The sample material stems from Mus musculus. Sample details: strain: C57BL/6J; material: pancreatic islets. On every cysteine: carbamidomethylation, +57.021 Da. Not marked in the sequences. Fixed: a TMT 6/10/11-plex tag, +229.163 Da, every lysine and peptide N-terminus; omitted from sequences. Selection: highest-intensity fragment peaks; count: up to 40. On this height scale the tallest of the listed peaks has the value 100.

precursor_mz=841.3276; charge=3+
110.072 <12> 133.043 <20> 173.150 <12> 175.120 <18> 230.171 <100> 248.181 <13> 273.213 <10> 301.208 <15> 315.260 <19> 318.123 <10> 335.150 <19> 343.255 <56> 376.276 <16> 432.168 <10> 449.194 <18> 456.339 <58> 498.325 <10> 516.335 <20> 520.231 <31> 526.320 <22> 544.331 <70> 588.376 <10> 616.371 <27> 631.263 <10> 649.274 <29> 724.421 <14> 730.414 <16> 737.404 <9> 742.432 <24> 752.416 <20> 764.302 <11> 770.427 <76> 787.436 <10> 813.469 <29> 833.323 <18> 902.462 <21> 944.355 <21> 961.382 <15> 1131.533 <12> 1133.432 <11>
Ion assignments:
175.120 y1 +R
335.150 y2 +C
449.194 y3 +N
520.231 y4 +A
649.274 y5 +E
764.302 y6 +D
343.255 b1 +L
456.339 b2 +L
616.371 b3 +C
730.414 b4 +N
787.436 b5 +G
902.462 b6 +D
1131.533 b8 +ND
318.123 y2-NH3
432.168 y3-NH3
631.263 y5-H2O
833.323 y7-H3PO4
961.382 y8-H3PO4
1133.432 y10-H3PO4
315.260 a1
588.376 a3
133.043 Imm-C(cam)
230.171 intact tag
Top candidate: LLCNGDNDCGDQS[Phospho]DEANCR (0.99)
Modified residues: phosphorylation on S13
Chemical formula: C89[13C]4H150N30[15N]O43PS3
Theoretical neutral mass: 2520.9508 Da
Intensity explained: 58%
Protein: Complement component C8 beta chain (C8b, Q8BH35)
Order not fixed by the main ion series: N7-D8, C9-S13